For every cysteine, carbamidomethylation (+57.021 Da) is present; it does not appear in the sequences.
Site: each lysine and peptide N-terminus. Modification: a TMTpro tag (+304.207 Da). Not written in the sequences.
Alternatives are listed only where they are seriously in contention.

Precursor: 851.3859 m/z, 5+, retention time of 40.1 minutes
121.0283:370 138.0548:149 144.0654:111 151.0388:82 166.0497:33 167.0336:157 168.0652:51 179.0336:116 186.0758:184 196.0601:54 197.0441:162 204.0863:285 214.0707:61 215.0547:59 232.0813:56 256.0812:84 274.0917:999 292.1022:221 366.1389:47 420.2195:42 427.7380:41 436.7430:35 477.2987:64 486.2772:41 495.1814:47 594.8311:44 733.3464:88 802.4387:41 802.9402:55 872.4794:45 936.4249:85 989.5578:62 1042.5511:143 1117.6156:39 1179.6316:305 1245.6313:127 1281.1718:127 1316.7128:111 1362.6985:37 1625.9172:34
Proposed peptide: no peptide assigned
Precursor neutral mass: 4251.893 Da

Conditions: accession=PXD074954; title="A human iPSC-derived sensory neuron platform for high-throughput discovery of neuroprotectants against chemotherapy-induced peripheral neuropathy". Biological source: Homo sapiens. For digestion, trypsin was used. Spectra were acquired by HCD fragmentation; the instrument was Orbitrap Ascend.